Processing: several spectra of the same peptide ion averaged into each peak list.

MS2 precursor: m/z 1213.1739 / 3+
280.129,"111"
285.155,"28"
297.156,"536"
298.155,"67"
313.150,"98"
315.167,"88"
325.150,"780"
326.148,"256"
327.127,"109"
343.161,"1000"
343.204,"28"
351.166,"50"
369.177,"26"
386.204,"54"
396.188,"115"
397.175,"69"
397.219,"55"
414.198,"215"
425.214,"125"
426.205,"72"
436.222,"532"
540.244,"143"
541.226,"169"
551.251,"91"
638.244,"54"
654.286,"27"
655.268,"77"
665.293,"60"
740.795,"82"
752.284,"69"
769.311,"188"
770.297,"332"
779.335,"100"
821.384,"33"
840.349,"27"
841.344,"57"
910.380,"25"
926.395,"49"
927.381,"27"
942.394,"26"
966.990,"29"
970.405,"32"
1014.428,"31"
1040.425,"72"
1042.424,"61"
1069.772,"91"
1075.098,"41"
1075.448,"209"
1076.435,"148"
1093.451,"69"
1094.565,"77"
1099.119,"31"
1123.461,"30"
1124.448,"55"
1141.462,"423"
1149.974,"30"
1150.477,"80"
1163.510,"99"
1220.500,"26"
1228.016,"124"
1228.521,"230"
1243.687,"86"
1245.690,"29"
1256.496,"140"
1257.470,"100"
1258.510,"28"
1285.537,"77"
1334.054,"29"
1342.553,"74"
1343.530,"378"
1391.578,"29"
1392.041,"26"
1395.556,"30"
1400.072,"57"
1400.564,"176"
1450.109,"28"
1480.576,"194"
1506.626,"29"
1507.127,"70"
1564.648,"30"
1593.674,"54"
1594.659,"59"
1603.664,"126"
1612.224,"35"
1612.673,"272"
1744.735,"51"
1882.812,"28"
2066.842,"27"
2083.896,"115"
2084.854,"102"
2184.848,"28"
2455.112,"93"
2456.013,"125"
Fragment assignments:
| m/z | ion |
|---|---|
| 285.155 | int. NVA |
| 315.167 | a3 |
| 325.150 | b3-H2O |
| 326.148 | b3-H2O isotope |
| 327.127 | int. PNN[+0.9840] |
| 343.161 | b3 |
| 386.204 | a4 |
| 396.188 | b4-H2O |
| 397.175 | b4-NH3 |
| 414.198 | b4 |
| 426.205 | int. PNN[+0.9840]V |
| 436.222 | y4 |
| 541.226 | int. PNN[+0.9840]VD |
| 551.251 | y5 |
| 655.268 | int. PNN[+0.9840]VDN |
| 665.293 | y6 |
| 740.795 | y14++ |
| 779.335 | y7 |
| 821.384 | b8-H2O |
| 910.380 | y8 |
| 970.405 | y19++ |
| 1042.424 | y21++ |
| 1099.119 | y33+++ |
| 1123.461 | y11-H2O |
| 1124.448 | y11-NH3 |
| 1141.462 | y11 |
| 1149.974 | y23++ |
| 1150.477 | y23++ isotope |
| 1228.016 | y25++ |
| 1228.521 | y25++ isotope |
| 1256.496 | y12 |
| 1285.537 | y26++ |
| 1334.054 | y27-NH3++ |
| 1342.553 | y27++ |
| 1343.530 | y13 |
| 1391.578 | y28-NH3++ |
| 1400.072 | y28++ |
| 1400.564 | y28++ isotope |
| 1480.576 | y14 |
| 1507.127 | y30++ |
| 1593.674 | y15 |
| 1594.659 | b16-NH3 |
| 1603.664 | y32-H2O++ |
| 1612.673 | y32++ |
| 1882.812 | y18 |
| 2066.842 | y21-NH3 |
Candidate: ENVAPNN[+0.9840]VDNN[+0.9840]GVNTGSGGTMLHSDGSSMNNDGMTK
Reliability: 0.35
Other possibilities: ENVAPN[+0.9840]NVDNN[+0.9840]GVNTGSGGTMLHSDGSSMNNDGMTK (confidence 0.35); ENVAPNNVDN[+0.9840]N[+0.9840]GVNTGSGGTMLHSDGSSMNNDGMTK (confidence 0.10); ENVAPNN[+0.9840]VDNNGVN[+0.9840]TGSGGTMLHSDGSSMNNDGMTK (confidence 0.05)
Too few site-determining ions to place the modification firmly.
Protein: Uncharacterized protein YbgS (ybgS, P0AAV6)
Residues: 51-86

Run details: The sample comes from Escherichia coli. Acquired with HCD fragmentation.